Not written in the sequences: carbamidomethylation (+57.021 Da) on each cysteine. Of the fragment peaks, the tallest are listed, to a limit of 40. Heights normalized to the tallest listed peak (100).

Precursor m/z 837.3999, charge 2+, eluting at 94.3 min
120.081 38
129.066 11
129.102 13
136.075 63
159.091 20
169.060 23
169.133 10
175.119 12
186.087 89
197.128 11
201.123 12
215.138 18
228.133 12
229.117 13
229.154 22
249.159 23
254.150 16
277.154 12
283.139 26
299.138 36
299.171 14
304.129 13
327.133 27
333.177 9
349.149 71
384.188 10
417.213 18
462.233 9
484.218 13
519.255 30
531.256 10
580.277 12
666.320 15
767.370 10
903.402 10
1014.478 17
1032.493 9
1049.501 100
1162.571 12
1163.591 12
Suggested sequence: GQYYLPGQTFWGEK
How sure: 99%
Other candidates: none in contention
Molecular formula: C80H108N18O22 | Error: -2.0 ppm | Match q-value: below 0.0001 | Source protein: IgGFc-binding protein (si:dkey-65b12.6, A0A8M6YYG1) | Protein's organism: Danio rerio | Observed mass: 1672.785 Da | Order not shown by the fragments: G1-Q2, Y4-L5, P6-Q8, G12-K14
Assigned peaks:
Imm-F: 120.081
y1-H2O: 129.102
Imm-Y: 136.075
Imm-W: 159.091
b2-NH3: 169.060
b2: 186.087
int YL-CO: 249.159
int YL: 277.154
int PGQ: 283.139
int YY-CO: 299.138
int YY: 327.133
y3: 333.177
b3: 349.149
int PGQT: 384.188
y4: 519.255
int PGQTF: 531.256
y5: 666.320
y6: 767.370
y9: 1049.501

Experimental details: Sample species: Danio rerio. Larvae lysed, TCA/acetone precipitation, urea, DTT reduction, iodoacetamide alkylation, trypsin digestion, C18 ZipTip cleanup; Easy-nLC II nanoLC on C18 column coupled to Q Exactive, data-dependent top17, 140 min gradient. The sample: material: whole larvae; time: 6 days post fertilization. The digestion used trypsin. For these measurements the instrument was Q Exactive.